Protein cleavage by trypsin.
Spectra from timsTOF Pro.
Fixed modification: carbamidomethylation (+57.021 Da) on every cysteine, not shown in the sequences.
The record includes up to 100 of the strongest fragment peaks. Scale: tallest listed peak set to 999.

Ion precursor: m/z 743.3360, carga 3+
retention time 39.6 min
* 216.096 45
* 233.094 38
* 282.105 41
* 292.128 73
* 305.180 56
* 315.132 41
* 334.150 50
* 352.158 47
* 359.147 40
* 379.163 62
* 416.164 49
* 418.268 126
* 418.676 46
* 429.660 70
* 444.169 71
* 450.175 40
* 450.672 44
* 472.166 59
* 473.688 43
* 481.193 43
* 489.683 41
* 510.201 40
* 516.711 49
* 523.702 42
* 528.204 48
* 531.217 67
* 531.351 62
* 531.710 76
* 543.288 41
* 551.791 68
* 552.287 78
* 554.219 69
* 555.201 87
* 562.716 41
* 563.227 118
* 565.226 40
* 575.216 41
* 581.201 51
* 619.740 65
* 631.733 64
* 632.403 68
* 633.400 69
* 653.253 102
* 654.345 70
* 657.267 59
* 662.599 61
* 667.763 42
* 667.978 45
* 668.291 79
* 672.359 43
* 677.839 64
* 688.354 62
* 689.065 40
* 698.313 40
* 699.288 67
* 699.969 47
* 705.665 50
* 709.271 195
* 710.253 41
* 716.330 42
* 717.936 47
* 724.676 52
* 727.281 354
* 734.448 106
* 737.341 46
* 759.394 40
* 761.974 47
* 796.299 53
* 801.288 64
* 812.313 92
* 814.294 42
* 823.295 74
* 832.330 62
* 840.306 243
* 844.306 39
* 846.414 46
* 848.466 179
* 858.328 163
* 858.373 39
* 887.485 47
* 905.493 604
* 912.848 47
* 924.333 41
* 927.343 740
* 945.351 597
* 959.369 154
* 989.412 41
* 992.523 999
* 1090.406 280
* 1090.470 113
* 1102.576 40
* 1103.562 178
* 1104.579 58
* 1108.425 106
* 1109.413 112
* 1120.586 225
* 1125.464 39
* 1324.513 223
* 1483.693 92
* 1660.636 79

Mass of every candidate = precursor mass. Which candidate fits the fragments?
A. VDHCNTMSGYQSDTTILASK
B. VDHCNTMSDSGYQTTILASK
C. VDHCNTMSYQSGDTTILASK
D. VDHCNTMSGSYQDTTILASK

VDHCNTMSYQSGDTTILASK, listed as C. How many b and y ions match? 10 for A, 9 for B, 14 for C and 10 for D.

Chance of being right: 0.99
Annotated peaks: 305.180 (y3); 418.268 (y4); 531.351 (y5); 632.403 (y6); 848.466 (y8); 905.493 (y9); 992.523 (y10); 1120.586 (y11); 352.158 (b3); 727.281 (b6); 858.328 (b7); 429.660 (b7++); 945.351 (b8); 1108.425 (b9); 887.485 (y9-H2O); 1102.576 (y11-H2O); 1103.562 (y11-NH3); 551.791 (y11-H2O++); 552.287 (y11-NH3++); 1483.693 (y14-H2O); 334.150 (b3-H2O); 709.271 (b6-H2O); 710.253 (b6-NH3); 840.306 (b7-H2O); 927.343 (b8-H2O); 1090.406 (b9-H2O); 653.253 (b11-H2O++); 989.412 (b18-NH3++); 699.288 (a6); 737.341 (precursor-H2O+++); 216.096 (internal NT); 233.094 (internal TM); 292.128 (internal YQ); 379.163 (internal SYQ); 510.201 (internal MSYQ)